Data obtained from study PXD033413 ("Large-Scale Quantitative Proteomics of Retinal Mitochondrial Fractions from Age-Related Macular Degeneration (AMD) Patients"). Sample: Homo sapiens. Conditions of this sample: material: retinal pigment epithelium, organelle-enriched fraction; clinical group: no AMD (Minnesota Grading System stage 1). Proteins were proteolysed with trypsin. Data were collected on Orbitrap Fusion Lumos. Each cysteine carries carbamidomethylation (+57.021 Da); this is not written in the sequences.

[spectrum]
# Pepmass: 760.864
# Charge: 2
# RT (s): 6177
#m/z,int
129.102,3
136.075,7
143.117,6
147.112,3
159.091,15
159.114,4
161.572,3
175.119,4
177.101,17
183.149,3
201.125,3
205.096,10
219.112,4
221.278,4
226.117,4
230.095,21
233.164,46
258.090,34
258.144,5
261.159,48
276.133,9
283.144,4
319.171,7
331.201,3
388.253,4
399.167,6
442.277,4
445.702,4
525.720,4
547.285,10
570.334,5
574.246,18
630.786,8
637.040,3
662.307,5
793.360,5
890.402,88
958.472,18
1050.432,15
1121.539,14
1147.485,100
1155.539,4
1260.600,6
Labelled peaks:
175.119  y1
319.171  y3
547.285  y5
662.307  y6
793.360  y7
890.402  y8
445.702  y8^2
1050.432  y9
525.720  y9^2
1147.485  y10
574.246  y10^2
630.786  y11^2
261.159  b2
233.164  a2
230.095  internal-PC-28
258.090  internal-PC
Putative peptide: LFLPCPMDVEGSR
How sure: high, 99%
Mods: only the fixed ones
Molecular formula: C66H105N17O20S2
Theoretical neutral mass: 1519.7163 Da
Bonds covered: 9 of 12
Protein match: Neuron navigator 3 (NAV3, Q8IVL0)
Taxon: Homo sapiens
Measured neutral mass: 1519.713 Da
Order not fixed by the main ion series: L1-F2, V9-E10, G11-S12